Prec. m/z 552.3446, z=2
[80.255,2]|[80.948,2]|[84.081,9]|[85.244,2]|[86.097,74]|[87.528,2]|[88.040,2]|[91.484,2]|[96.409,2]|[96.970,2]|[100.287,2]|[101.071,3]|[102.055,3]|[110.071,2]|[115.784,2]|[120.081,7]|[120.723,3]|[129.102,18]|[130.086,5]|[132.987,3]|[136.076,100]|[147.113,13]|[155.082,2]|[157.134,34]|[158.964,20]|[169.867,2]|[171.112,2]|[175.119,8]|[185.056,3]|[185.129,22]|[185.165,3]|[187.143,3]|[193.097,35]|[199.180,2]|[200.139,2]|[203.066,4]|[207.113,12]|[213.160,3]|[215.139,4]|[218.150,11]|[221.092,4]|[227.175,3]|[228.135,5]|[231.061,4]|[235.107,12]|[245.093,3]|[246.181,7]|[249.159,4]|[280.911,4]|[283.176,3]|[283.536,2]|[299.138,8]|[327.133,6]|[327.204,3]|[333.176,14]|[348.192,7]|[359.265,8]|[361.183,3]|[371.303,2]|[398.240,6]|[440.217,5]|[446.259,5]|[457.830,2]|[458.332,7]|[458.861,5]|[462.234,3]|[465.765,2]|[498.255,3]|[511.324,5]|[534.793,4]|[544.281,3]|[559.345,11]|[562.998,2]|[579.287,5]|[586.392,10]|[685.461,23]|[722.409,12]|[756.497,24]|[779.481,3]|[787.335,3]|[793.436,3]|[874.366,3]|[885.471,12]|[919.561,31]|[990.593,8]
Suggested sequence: LAYAVQVLVK 99%
Modifications: none
Elemental formula: C53H90N12O13
Calculated mass: 1102.6750 Da
Share of listed intensity explained: 62%
Cleavages seen: 9 of 9
Species: Nitrososphaera viennensis
Precursor neutral mass: 1102.675 Da
What each peak is: 147.113 is y1+ | 246.181 is y2+ | 359.265 is y3+ | 458.332 is y4+ | 586.392 is y5+ | 685.461 is y6+ | 756.497 is y7+ | 919.561 is y8+ | 990.593 is y9+ | 185.129 is b2+ | 348.192 is b3+ | 129.102 is y1-H2O+ | 130.086 is y1-NH3+ | 157.134 is a2+ | 171.112 is int(AV) | 185.165 is int(VL-CO) | 200.139 is int(VQ-CO) | 207.113 is int(AY-CO) | 213.160 is int(VL) | 228.135 is int(VQ) | 235.107 is int(AY) | 327.204 is int(VQV) | 398.240 is int(AVQV) | 462.234 is int(YAVQ) | 84.081 is Imm-K-NH3 | 86.097 is Imm-L/I | 101.071 is Imm-Q | 136.076 is Imm-Y

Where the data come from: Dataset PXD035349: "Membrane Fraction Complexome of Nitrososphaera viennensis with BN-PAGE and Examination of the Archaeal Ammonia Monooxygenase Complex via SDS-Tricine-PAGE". The sample was taken from Nitrososphaera viennensis EN76. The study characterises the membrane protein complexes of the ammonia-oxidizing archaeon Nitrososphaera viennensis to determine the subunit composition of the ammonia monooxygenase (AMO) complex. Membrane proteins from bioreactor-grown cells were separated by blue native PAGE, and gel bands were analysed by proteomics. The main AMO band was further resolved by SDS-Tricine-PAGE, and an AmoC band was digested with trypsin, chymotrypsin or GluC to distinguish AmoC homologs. Conditions of this sample: strain: EN76; material: membrane fraction; medium: freshwater medium with ammonium chloride and pyruvate; setting: continuous bioreactor culture; extract: n-dodecyl-beta-D-maltoside solubilised membrane proteins, gel bands. For digestion, trypsin was used. MS/MS acquired on Q Exactive HF. Charge deconvolution was applied to those fragments whose charge was readable.